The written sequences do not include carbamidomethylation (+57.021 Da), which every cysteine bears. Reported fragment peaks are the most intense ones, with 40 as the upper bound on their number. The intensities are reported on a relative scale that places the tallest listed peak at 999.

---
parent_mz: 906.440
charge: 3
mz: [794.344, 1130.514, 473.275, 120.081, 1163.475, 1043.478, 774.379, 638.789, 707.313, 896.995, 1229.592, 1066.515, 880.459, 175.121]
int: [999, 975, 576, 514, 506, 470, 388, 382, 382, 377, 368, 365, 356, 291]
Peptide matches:
1. NMITGAAQM[+15.9949]DGGILVVSGPDGPM[+15.9949]PQTK (0.30)
2. NM[+15.9949]ITGAAQMDGGILVVSGPDGPM[+15.9949]PQTK (0.30)
Localization is not certain.
Neutral mass: 2716.298 Da
Identified fragments for the leading candidate: 473.275 y4; 774.379 y7; 1043.478 y10; 1066.515 y11-CH4SO; 1130.514 y11; 1163.475 b12; 1229.592 y12

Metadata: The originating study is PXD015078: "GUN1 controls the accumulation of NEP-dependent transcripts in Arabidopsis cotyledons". Species of origin: Arabidopsis thaliana. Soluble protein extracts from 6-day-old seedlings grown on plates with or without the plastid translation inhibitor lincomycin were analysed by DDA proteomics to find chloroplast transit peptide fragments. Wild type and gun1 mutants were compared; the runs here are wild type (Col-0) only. Sample details: strain: Col-0; genotype: wild type; material: seedlings (cotyledons); treatment: lincomycin; time: 6 days after sowing; extract: soluble protein fraction. Enzyme used for proteolysis: trypsin. The measurements were made on Q Exactive.